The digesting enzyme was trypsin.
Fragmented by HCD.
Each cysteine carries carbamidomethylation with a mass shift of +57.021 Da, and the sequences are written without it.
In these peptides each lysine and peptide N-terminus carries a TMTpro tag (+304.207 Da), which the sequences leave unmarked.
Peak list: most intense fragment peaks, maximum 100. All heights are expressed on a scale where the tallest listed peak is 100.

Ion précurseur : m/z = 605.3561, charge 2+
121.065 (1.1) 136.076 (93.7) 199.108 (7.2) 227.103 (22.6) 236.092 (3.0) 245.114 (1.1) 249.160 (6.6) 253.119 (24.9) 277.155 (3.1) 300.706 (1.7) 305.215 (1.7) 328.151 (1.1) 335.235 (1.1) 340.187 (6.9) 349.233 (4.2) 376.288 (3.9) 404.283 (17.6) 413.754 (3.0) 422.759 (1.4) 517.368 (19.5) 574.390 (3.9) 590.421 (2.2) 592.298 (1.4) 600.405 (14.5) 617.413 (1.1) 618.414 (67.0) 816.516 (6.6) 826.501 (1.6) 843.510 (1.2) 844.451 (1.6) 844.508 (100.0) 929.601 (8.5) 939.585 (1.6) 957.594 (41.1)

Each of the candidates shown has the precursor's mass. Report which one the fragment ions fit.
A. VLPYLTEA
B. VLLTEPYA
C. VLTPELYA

Answer: C

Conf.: 98%
Marked peaks: 253.119: y(2), 592.298: y(5), 404.283: b(1), 517.368: b(2), 618.414: b(3), 844.508: b(5), 957.594: b(6), 600.405: b(3)-H2O, 826.501: b(5)-H2O, 939.585: b(6)-H2O, 376.288: a(1), 590.421: a(3), 816.516: a(5), 929.601: a(6), 199.108: internal TP, 227.103: internal PE, 249.160: internal LY-CO, 277.155: internal LY, 328.151: internal TPE, 340.187: internal PEL, 136.076: immonium Y, 305.215: intact tag